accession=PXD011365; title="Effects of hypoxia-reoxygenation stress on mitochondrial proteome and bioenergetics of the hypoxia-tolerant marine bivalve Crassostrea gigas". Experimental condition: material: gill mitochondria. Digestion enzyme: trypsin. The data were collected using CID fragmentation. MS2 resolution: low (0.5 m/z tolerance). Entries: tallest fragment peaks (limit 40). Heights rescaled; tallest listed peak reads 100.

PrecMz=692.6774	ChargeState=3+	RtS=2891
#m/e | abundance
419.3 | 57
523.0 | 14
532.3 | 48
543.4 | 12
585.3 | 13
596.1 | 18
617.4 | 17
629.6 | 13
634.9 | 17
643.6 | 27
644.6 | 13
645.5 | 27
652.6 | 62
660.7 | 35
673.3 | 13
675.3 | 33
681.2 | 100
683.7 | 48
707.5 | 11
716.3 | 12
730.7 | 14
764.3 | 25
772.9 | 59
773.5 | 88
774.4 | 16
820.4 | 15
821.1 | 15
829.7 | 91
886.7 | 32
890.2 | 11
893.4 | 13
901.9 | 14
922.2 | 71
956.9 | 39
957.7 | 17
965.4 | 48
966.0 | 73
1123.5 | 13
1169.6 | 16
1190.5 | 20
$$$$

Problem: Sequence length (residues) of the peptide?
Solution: Length: 20 residues.

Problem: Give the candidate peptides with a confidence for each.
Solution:
* GSETNQDSATAQLQLINASK: 99%

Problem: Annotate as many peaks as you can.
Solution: 419.3 y4, 523.0 b11-H2O^2+, 532.3 y5, 543.4 y10^2+, 596.1 b12^2+, 617.4 b6, 629.6 y12^2+, 643.6 b13-H2O^2+, 645.5 y6, 652.6 b13^2+, 673.3 y13^2+, 707.5 b14-H2O^2+, 716.3 b14^2+, 730.7 y14^2+, 772.9 b15^2+, 773.5 y7, 774.4 y7 iso1, 829.7 b16^2+, 886.7 y8 or b17^2+, 890.2 b9, 901.9 y17^2+, 922.2 b18^2+, 965.4 b19^2+, 1190.5 b12